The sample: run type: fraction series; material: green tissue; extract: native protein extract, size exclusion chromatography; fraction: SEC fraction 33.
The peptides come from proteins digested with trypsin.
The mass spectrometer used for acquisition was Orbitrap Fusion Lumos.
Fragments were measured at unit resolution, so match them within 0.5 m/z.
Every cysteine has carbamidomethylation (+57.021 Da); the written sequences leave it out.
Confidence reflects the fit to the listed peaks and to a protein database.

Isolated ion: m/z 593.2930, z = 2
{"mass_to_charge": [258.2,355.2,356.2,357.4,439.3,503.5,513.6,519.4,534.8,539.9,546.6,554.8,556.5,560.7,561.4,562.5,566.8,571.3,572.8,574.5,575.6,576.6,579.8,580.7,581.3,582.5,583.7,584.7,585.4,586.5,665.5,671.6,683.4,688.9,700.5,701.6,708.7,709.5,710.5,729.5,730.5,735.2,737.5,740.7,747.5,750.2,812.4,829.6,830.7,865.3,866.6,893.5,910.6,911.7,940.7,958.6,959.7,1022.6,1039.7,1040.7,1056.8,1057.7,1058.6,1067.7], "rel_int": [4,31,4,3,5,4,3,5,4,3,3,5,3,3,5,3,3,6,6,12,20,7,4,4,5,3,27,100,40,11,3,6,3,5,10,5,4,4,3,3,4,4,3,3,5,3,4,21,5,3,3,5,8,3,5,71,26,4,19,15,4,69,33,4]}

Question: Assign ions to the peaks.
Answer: 439.3 [y3 +YEK]; 586.5 [y4 +F]; 700.5 [y5 +N]; 829.6 [y6 +E]; 958.6 [y7 +E]; 1057.7 [y8 +V]; 747.5 [b6]; 910.6 [b7 +Y]; 1039.7 [b8 +E]; 940.7 [y7-H2O]; 729.5 [b6-H2O]; 730.5 [b6-NH3]; 893.5 [b7-NH3]; 1022.6 [b8-NH3]; 584.7 [prec-H2O²⁺]; 701.6 [y5 13C]; 830.7 [y6 13C]; 911.7 [b7 13C]; 959.7 [y7 13C]; 1040.7 [b8 13C]; 1058.6 [y8 13C]

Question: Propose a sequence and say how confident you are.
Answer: KVEENFYEK
Posterior probability: 0.99
Close rivals: none in contention

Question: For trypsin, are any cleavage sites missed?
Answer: The count is 1, after K1.

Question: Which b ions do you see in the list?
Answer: b6, b7 and b8.

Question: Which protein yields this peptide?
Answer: Peroxidase (SELMODRAFT_272010, D8SYY2), residues 29 to 37; number of other genes with the same peptide: 1.